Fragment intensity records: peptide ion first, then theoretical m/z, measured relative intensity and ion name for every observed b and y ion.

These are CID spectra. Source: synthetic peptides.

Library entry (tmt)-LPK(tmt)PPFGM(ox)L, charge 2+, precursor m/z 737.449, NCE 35
(343.254 59%)(b1) (566.325 6%)(y8²⁺)
(569.873 25%)(b6²⁺) (580.280 2%)(y5)
(598.384 9%)(b7²⁺) (671.901 16%)(b8²⁺)
(677.333 49%)(y6) (797.565 39%)(b3)
(1034.591 2%)(y7) (1131.643 100%)(y8)
(1195.760 1%)(b7)

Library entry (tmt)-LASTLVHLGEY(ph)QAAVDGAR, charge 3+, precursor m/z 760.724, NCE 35
(303.178 22%)(y3) (330.177 1%)(y7²⁺)
(343.254 8%)(b1) (414.291 4%)(b2)
(418.204 10%)(y4) (476.295 74%)(b7²⁺)
(501.323 6%)(b3) (515.721 5%)(y9²⁺)
(517.273 13%)(y5) (532.837 35%)(b8²⁺)
(561.348 18%)(b9²⁺) (580.243 4%)(y10²⁺)
(588.310 18%)(y6) (602.371 17%)(b4)
(608.753 4%)(y11²⁺) (625.869 14%)(b10²⁺)
(659.347 20%)(y7) (665.295 18%)(y12²⁺)
(715.455 44%)(b5) (733.825 100%)(y13²⁺)
(747.384 15%)(b11²⁺) (783.359 4%)(y14²⁺)
(787.406 10%)(y8) (811.413 24%)(b12²⁺)
(814.524 91%)(b6) (839.901 4%)(y15²⁺)
(846.932 33%)(b13²⁺) (882.450 33%)(b14²⁺)
(890.425 6%)(y16²⁺) (931.984 22%)(b15²⁺)
(933.941 7%)(y17²⁺) (951.582 17%)(b7)
(969.459 5%)(y18²⁺) (989.498 52%)(b16²⁺)
(1018.009 9%)(b17²⁺) (1030.435 18%)(y9)
(1053.527 13%)(b18²⁺) (1064.667 11%)(b8)
(1121.688 2%)(b9) (1159.478 7%)(y10)
(1216.499 62%)(y11) (1250.731 2%)(b10)
(1329.583 16%)(y12) (1466.642 2%)(y13)

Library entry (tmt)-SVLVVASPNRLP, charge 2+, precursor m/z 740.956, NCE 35
(317.202 34%)(b1) (385.256 3%)(y3)
(416.271 54%)(b2) (499.299 2%)(y4)
(529.355 91%)(b3) (533.324 1%)(y10²⁺)
(582.859 2%)(y11²⁺) (596.352 34%)(y5)
(626.882 1%)(b10²⁺) (628.423 98%)(b4)
(683.383 43%)(y6) (754.421 64%)(y7)
(798.529 49%)(b6) (853.489 100%)(y8)
(885.561 43%)(b7) (952.557 74%)(y9)
(1065.641 63%)(y10) (1096.656 9%)(b9)
(1164.710 25%)(y11) (1252.757 14%)(b10)

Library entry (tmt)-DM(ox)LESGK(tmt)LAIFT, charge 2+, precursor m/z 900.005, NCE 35
(345.197 12%)(b1) (492.233 3%)(b2)
(605.317 3%)(b3) (618.339 9%)(b7²⁺)
(674.881 29%)(b8²⁺) (710.400 100%)(b9²⁺)
(766.942 100%)(b10²⁺) (821.391 4%)(b5)
(840.476 59%)(b11²⁺) (878.413 4%)(b6)
(921.597 3%)(y6) (978.619 7%)(y7)
(1065.651 21%)(y8) (1194.693 7%)(y9)
(1235.671 1%)(b7) (1307.777 4%)(y10)
(1454.813 6%)(y11)

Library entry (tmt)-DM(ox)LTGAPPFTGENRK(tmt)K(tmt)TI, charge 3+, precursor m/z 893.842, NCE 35
(345.197 25%)(b1) (609.408 25%)(y6²⁺)
(763.386 12%)(b5) (866.930 100%)(b14²⁺)
(875.025 25%)(y11²⁺) (923.551 62%)(y12²⁺)
(987.580 50%)(y14²⁺) (1038.104 50%)(y15²⁺)
(1094.646 25%)(y16²⁺) (1168.164 12%)(y17²⁺)

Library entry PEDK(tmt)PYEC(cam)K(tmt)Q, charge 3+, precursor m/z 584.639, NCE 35
(227.103 7%)(b2) (332.686 2%)(y3²⁺)
(342.130 15%)(b3) (350.197 35%)(b4²⁺)
(397.207 1%)(y4²⁺) (398.724 11%)(b5²⁺)
(478.739 13%)(y5²⁺) (480.255 15%)(b6²⁺)
(504.334 17%)(y2) (527.265 100%)(y6²⁺)
(544.777 46%)(b7²⁺) (624.792 8%)(b8²⁺)
(664.365 35%)(y3) (699.387 52%)(b4)
(705.894 27%)(y7²⁺) (763.408 33%)(y8²⁺)
(793.408 20%)(y4) (796.440 8%)(b5)
(803.421 14%)(b9²⁺) (827.929 8%)(y9²⁺)
(956.471 5%)(y5) (959.504 2%)(b6)
(1053.524 12%)(y6) (1088.546 2%)(b7)

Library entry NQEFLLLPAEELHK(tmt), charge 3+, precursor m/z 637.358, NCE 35
(243.109 12%)(b2) (313.713 1%)(y3²⁺)
(372.151 12%)(b3) (376.276 13%)(y1)
(378.234 3%)(y4²⁺) (442.756 2%)(y5²⁺)
(513.335 8%)(y2) (519.220 10%)(b4)
(526.801 57%)(y7²⁺) (583.343 72%)(y8²⁺)
(626.419 8%)(y3) (696.427 58%)(y10²⁺)
(745.388 10%)(b6) (755.461 2%)(y4)
(767.899 3%)(b13²⁺) (769.961 75%)(y11²⁺)
(834.482 100%)(y12²⁺) (858.472 7%)(b7)
(884.504 1%)(y5) (898.511 4%)(y13²⁺)
(955.541 1%)(y6) (1052.594 4%)(y7)

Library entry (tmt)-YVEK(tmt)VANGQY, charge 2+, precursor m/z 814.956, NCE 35
(393.234 10%)(b1) (492.302 6%)(b2)
(539.339 23%)(b5²⁺) (574.858 16%)(b6²⁺)
(618.843 2%)(y9²⁺) (621.345 10%)(b3)
(631.879 42%)(b7²⁺) (651.310 9%)(y6)
(660.390 23%)(b8²⁺) (724.419 100%)(b9²⁺)
(978.602 7%)(b4) (1008.568 9%)(y7)
(1077.671 7%)(b5) (1137.610 10%)(y8)
(1148.708 6%)(b6) (1236.679 9%)(y9)
(1262.751 2%)(b7) (1319.772 2%)(b8)

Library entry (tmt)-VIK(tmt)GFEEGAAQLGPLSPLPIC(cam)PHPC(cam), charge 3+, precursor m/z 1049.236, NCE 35
(413.160 3%)(y3) (428.805 3%)(b4²⁺)
(440.694 3%)(y7²⁺) (442.323 2%)(b2)
(497.236 2%)(y8²⁺) (502.339 2%)(b5²⁺)
(510.213 6%)(y4) (545.762 3%)(y9²⁺)
(566.860 6%)(b6²⁺) (589.278 5%)(y10²⁺)
(631.381 9%)(b7²⁺) (659.892 11%)(b8²⁺)
(670.244 11%)(y5) (694.347 9%)(y12²⁺)
(695.411 23%)(b9²⁺) (722.857 12%)(y13²⁺)
(730.929 31%)(b10²⁺) (779.399 6%)(y14²⁺)
(783.328 8%)(y6) (794.959 100%)(b11²⁺)
(799.581 9%)(b3) (843.429 9%)(y15²⁺)
(851.501 88%)(b12²⁺) (856.602 11%)(b4)
(878.947 15%)(y16²⁺) (880.380 100%)(y7)
(914.466 12%)(y17²⁺) (928.538 22%)(b14²⁺)
(942.977 15%)(y18²⁺) (985.080 23%)(b15²⁺)
(993.464 62%)(y8) (1003.670 22%)(b5)
(1007.498 23%)(y19²⁺) (1028.596 95%)(b16²⁺)
(1072.019 8%)(y20²⁺) (1077.122 5%)(b17²⁺)
(1090.517 54%)(y9) (1132.713 6%)(b6)
(1133.664 35%)(b18²⁺) (1145.553 5%)(y21²⁺)
(1174.064 8%)(y22²⁺) (1177.549 25%)(y10)
(1182.191 5%)(b19²⁺) (1238.733 14%)(b20²⁺)
(1261.756 9%)(b7) (1290.633 6%)(y11)
(1318.777 11%)(b8) (1352.693 3%)(y23²⁺)
(1367.274 2%)(b22²⁺) (1387.686 18%)(y12)
(1389.814 20%)(b9) (1409.235 3%)(y24²⁺)
(1435.804 6%)(b23²⁺) (1444.708 26%)(y13)
(1460.851 11%)(b10) (1557.792 5%)(y14)
(1588.910 6%)(b11) (1685.850 3%)(y15)
(1701.994 5%)(b12) (1756.887 3%)(y16)
(1759.015 8%)(b13)

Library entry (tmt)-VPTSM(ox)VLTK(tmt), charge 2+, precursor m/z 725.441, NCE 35
(329.239 70%)(b1) (376.276 12%)(y1)
(477.323 14%)(y2) (527.339 3%)(b3)
(561.326 20%)(y8²⁺) (590.407 14%)(y3)
(614.371 4%)(b4) (689.476 7%)(y4)
(761.406 2%)(b5) (836.511 2%)(y5)
(860.475 4%)(b6) (923.543 4%)(y6)
(973.559 5%)(b7) (1024.591 2%)(y7)
(1074.607 5%)(b8) (1121.644 100%)(y8)

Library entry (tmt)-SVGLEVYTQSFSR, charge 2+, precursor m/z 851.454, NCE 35
(262.151 1%)(y2) (317.202 35%)(b1)
(409.219 4%)(y3) (416.271 32%)(b2)
(444.714 6%)(y7²⁺) (473.292 48%)(b3)
(496.251 10%)(y4) (558.770 24%)(y9²⁺)
(586.376 46%)(b4) (615.312 3%)(y10²⁺)
(624.310 9%)(y5) (643.822 4%)(y11²⁺)
(693.357 4%)(y12²⁺) (715.419 100%)(b5)
(725.358 31%)(y6) (814.487 80%)(b6)
(888.421 53%)(y7) (977.551 44%)(b7)
(987.489 79%)(y8) (1078.598 22%)(b8)
(1116.532 56%)(y9) (1206.657 19%)(b9)
(1229.616 24%)(y10) (1286.638 88%)(y11)
(1293.689 13%)(b10) (1385.706 47%)(y12)
(1440.757 4%)(b11) (1527.789 18%)(b12)

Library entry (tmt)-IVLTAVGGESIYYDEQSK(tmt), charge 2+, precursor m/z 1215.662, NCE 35
(343.254 6%)(b1) (376.276 7%)(y1)
(442.323 34%)(b2) (463.308 11%)(y2)
(555.407 33%)(b3) (591.366 11%)(y3)
(656.454 39%)(b4) (681.343 2%)(y9²⁺)
(720.409 39%)(y4) (727.492 67%)(b5)
(802.886 1%)(y12²⁺) (826.560 71%)(b6)
(835.436 18%)(y5) (883.581 29%)(b7)
(887.938 1%)(y14²⁺) (940.603 14%)(b8)
(998.499 26%)(y6) (1069.646 38%)(b9)
(1156.677 17%)(b10) (1161.562 53%)(y7)
(1269.762 7%)(b11) (1274.647 12%)(y8)
(1361.679 38%)(y9) (1432.825 15%)(b12)
(1490.721 10%)(y10) (1547.743 26%)(y11)
(1595.888 8%)(b13) (1604.764 100%)(y12)
(1703.833 28%)(y13) (1710.915 24%)(b14)
(1774.870 22%)(y14) (1839.958 5%)(b15)
(1875.917 21%)(y15) (1968.016 3%)(b16)
(1989.001 12%)(y16)